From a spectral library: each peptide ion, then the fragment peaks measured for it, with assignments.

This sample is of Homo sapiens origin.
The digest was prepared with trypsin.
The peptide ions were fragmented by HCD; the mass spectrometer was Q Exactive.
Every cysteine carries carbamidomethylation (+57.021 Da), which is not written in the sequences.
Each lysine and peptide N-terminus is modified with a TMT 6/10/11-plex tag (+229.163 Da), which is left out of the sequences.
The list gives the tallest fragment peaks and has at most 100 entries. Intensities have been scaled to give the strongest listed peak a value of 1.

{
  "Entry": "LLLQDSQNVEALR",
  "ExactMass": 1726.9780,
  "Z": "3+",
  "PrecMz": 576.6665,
  "mz_values": [120.081, 136.076, 156.113, 158.092, 159.092, 173.092, 173.149, 175.119, 181.061, 185.128, 186.124, 188.160, 198.087, 199.071, 201.088, 201.124, 203.066, 214.119, 216.098, 217.134, 226.083, 227.066, 229.118, 230.170, 239.095, 243.655, 244.093, 248.181, 271.177, 273.213, 285.010, 288.203, 296.088, 299.062, 301.208, 313.115, 315.260, 340.150, 342.213, 342.251, 343.255, 355.070, 359.217, 359.240, 365.238, 367.122, 370.228, 376.276, 377.238, 428.344, 455.336, 456.339, 463.308, 470.271, 473.328, 485.328, 488.283, 489.359, 491.302, 510.313, 514.299, 517.315, 537.297, 541.428, 544.292, 569.423, 586.449, 587.351, 594.350, 602.297, 602.445, 639.352, 651.332, 657.377, 663.370, 684.367, 686.364, 691.361, 697.482, 701.396, 702.362, 703.390, 786.387, 786.916, 795.403, 795.481, 811.443, 812.426, 812.508, 815.396, 829.457, 838.417, 878.378, 880.377, 881.529, 899.465, 916.485, 1014.488, 1031.508, 1302.429],
  "intensity_values": [0.22, 0.08, 0.02, 0.09, 0.02, 0.02, 0.02, 0.33, 0.04, 0.04, 0.05, 0.02, 0.02, 0.02, 0.03, 0.02, 0.02, 0.05, 0.05, 0.02, 0.07, 0.07, 0.02, 0.48, 0.02, 0.02, 0.06, 0.42, 0.08, 0.02, 0.08, 0.06, 0.02, 0.02, 0.02, 0.07, 0.13, 0.02, 0.05, 0.02, 0.46, 0.06, 0.02, 0.18, 0.08, 0.02, 0.02, 0.33, 0.03, 0.08, 0.05, 1.00, 0.06, 0.02, 0.08, 0.02, 0.28, 0.14, 0.02, 0.02, 0.05, 0.02, 0.16, 0.07, 0.05, 0.54, 0.08, 0.18, 0.02, 0.05, 0.06, 0.02, 0.04, 0.07, 0.02, 0.09, 0.05, 0.08, 0.18, 0.25, 0.02, 0.04, 0.02, 0.02, 0.02, 0.06, 0.02, 0.09, 0.24, 0.02, 0.09, 0.02, 0.04, 0.02, 0.02, 0.02, 0.05, 0.02, 0.07, 0.02],
  "assignment": ["", "", "", "y1-NH3", "", "internal EA-CO", "", "y1", "", "internal AL", "internal NV-CO", "", "internal SQ-H2O", "", "internal EA", "internal VE-CO", "internal DS", "internal NV", "internal SQ", "", "", "", "internal VE", "tag ion", "", "", "internal QD", "", "y2-NH3", "", "", "y2", "", "", "", "", "a1", "", "y3-NH3", "", "b1", "", "", "y3", "", "", "", "", "", "a2", "", "b2", "", "y4-H2O", "", "", "y4", "", "", "", "", "", "", "a3", "", "b3", "", "y5", "", "", "", "", "", "", "", "y6-NH3", "", "", "b4", "y6", "", "", "", "", "", "b5-NH3", "y7-H2O", "y7-NH3", "b5", "", "y7", "", "", "", "b6-H2O", "y8-NH3", "y8", "y9-NH3", "y9", ""]
}
Probability: 99%

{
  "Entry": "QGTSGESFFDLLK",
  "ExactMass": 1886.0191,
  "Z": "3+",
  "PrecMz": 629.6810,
  "mz_values": [120.081, 136.076, 158.093, 170.081, 175.119, 176.160, 181.061, 187.072, 188.160, 198.077, 199.072, 201.123, 207.113, 230.170, 235.108, 248.181, 248.640, 249.160, 256.092, 263.103, 267.149, 274.103, 275.645, 284.158, 295.144, 311.161, 315.258, 330.235, 340.701, 358.229, 359.214, 359.250, 375.272, 376.276, 377.191, 377.239, 378.203, 397.240, 410.171, 415.251, 420.706, 435.273, 464.271, 474.268, 475.349, 488.304, 488.359, 489.360, 489.750, 496.272, 516.298, 523.345, 532.366, 544.855, 553.284, 556.365, 563.344, 567.309, 582.340, 585.321, 600.011, 602.444, 603.331, 605.323, 632.353, 642.335, 645.452, 653.336, 660.354, 662.335, 670.854, 678.364, 680.391, 696.931, 697.371, 702.684, 712.871, 717.472, 761.402, 786.403, 788.398, 789.395, 792.411, 793.477, 800.404, 848.436, 856.934, 858.417, 864.537, 865.523, 866.942, 875.428, 876.425, 924.814, 965.488, 995.502, 1005.488, 1023.498, 1285.594, 1317.018],
  "intensity_values": [1.00, 0.02, 0.03, 0.02, 0.17, 0.02, 0.02, 0.06, 0.02, 0.08, 0.02, 0.05, 0.16, 0.42, 0.08, 0.11, 0.02, 0.10, 0.04, 0.08, 0.05, 0.02, 0.02, 0.14, 0.03, 0.03, 0.02, 0.02, 0.09, 0.09, 0.02, 0.03, 0.02, 1.00, 0.02, 0.03, 0.02, 0.02, 0.02, 0.02, 0.02, 0.02, 0.03, 0.02, 0.02, 0.02, 0.03, 0.63, 0.02, 0.09, 0.15, 0.02, 0.16, 0.02, 0.02, 0.02, 0.02, 0.14, 0.11, 0.03, 0.02, 0.29, 0.15, 0.10, 0.02, 0.02, 0.03, 0.05, 0.14, 0.02, 0.02, 0.11, 0.11, 0.02, 0.02, 0.02, 0.02, 0.27, 0.10, 0.02, 0.02, 0.45, 0.08, 0.03, 0.02, 0.11, 0.02, 0.44, 0.09, 0.03, 0.02, 0.02, 0.42, 0.02, 0.03, 0.07, 0.06, 0.17, 0.17, 0.02],
  "assignment": ["immonium F", "", "", "", "", "", "", "internal GE", "", "", "", "", "internal SF-CO", "tag ion", "internal SF", "", "", "", "internal SGE-H2O", "internal FD", "internal FF-CO", "internal SGE", "", "", "internal FF", "", "", "a1", "", "b1", "", "y1-NH3", "", "y1", "", "", "", "b2-H2O", "internal FFD", "b2", "", "", "", "", "", "a3", "", "y2", "", "", "b3", "", "", "", "", "", "", "", "", "b4-H2O", "", "y3", "b4", "", "a5", "", "", "", "b5", "", "", "", "", "", "", "", "", "y4", "a6", "", "", "b6", "", "", "", "a7", "", "b7-H2O", "y5", "", "", "", "b7", "", "", "a8", "b8-H2O", "b8", "b10", ""]
}
Probability: 99%